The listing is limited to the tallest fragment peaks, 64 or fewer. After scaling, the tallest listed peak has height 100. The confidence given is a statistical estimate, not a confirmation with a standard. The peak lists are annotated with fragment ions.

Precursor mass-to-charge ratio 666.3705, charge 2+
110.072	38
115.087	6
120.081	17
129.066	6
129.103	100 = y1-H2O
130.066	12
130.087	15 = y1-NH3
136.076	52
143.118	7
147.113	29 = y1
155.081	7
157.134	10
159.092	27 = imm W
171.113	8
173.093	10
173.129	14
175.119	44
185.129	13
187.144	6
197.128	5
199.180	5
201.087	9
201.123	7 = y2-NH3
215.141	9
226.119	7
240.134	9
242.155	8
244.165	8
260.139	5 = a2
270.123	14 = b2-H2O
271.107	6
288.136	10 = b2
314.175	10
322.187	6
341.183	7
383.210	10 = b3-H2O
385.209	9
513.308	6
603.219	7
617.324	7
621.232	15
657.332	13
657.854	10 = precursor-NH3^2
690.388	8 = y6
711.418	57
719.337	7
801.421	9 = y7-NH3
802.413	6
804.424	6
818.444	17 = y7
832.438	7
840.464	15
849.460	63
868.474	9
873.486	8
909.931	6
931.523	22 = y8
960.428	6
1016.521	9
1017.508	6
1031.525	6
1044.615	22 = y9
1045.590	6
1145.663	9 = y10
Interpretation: WTLLQEQKSAK
P(correct): 0.99
Mods: none
Molecular formula: C60H98N16O18
Matched intensity: 34%
Cleavages seen: 6 of 10
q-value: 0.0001
From protein: Keratin, type II cytoskeletal 7 (KRT7, P08729)
Precursor neutral mass: 1330.726 Da

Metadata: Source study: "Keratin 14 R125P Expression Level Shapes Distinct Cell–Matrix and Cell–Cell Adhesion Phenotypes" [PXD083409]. Origin (species): Homo sapiens. Recorded for this sample: material: integrin adhesion complexes from keratinocytes; time: 72 h culture; extract: DTBP-crosslinked integrin adhesion complex isolation, in-gel trypsin digestion. Enzyme used for proteolysis: trypsin. Instrument for these spectra: Q Exactive HF.